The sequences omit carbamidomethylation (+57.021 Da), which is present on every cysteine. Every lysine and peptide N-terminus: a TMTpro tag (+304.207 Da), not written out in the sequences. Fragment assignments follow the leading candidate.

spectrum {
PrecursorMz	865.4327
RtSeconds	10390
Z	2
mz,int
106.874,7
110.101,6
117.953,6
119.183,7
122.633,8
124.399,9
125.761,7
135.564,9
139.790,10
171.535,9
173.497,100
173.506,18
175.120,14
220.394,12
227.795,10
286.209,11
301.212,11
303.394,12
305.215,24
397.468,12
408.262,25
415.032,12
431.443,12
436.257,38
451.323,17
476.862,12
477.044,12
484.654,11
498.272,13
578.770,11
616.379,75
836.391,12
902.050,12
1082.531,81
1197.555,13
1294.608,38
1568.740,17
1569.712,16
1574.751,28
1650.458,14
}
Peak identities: 175.120 (y(1) +R), 616.379 (y(6)), 1082.531 (y(10)), 1197.555 (y(11) +N[Deamidated]), 1294.608 (y(12) +P), 436.257 (b(1) +M), 836.391 (b(5)), 408.262 (a(1)), 305.215 (whole tag)
Rank 1: MPN[Deamidated]GMYDGSALIR, probability 0.99
Modifications: deamidation on N3; Molecular formula: C68[13C]7H121N17[15N]2O23S2; Theoretical neutral mass: 1728.8500 Da; Mass error: +0.5 ppm; Explained intensity: 42%; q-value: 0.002; Source protein: Chromodomain-helicase-DNA-binding protein 4 (Chd4, Q6PDQ2); Position in protein: 1028-1040; Neutral mass: 1728.851 Da; Stretches of unproven order: G4-M5, Y6-D7, G8-I12

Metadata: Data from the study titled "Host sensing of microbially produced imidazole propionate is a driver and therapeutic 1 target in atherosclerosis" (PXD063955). This sample is of Mus musculus origin. The protein sample was treated with trypsin for digestion. Measured on Orbitrap Fusion (HCD).